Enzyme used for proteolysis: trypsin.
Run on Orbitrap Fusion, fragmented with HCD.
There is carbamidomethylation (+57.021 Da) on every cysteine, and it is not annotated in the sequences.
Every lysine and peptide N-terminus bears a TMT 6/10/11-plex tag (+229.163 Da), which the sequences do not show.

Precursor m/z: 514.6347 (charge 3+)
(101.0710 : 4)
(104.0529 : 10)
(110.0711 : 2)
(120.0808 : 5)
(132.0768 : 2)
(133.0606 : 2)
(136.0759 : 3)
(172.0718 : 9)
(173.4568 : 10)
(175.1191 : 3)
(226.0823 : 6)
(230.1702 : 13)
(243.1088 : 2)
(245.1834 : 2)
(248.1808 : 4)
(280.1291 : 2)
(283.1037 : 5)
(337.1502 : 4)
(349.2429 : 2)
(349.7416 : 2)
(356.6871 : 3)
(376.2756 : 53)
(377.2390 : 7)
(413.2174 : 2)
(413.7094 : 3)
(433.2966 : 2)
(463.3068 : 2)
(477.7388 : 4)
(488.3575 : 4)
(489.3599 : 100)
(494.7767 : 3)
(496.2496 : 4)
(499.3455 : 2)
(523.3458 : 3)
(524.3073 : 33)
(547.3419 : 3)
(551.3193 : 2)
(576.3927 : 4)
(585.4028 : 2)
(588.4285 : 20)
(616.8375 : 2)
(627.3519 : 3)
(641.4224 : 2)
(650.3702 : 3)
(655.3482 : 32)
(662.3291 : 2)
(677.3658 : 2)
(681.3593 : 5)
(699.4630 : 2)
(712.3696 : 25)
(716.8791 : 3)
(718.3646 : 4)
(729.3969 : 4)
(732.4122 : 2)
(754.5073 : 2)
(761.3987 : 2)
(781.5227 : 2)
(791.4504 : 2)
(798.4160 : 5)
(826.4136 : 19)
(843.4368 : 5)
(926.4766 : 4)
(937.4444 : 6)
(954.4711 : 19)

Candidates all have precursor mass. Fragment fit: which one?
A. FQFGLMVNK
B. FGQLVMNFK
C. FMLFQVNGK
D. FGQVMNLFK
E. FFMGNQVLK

E; FFMGNQVLK. b and y ions matched in the spectrum: 2 for A, 3 for B, 4 for C, 3 for D and 10 for E.

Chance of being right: 99%
Fragment annotation: y1 376.2756, y2 489.3599, y2^2 245.1834, y3 588.4285, b1 377.2390, b2 524.3073, b3 655.3482, b4 712.3696, b5 826.4136, b6 954.4711, y4-17 699.4630, b6-17 937.4444, a1 349.2429, a3 627.3519, a5 798.4160, a6 926.4766, int(GN) 172.0718, int(NQ) 243.1088, imm. Q 101.0710, imm. M 104.0529, imm. F 120.0808, cleaved tag 230.1702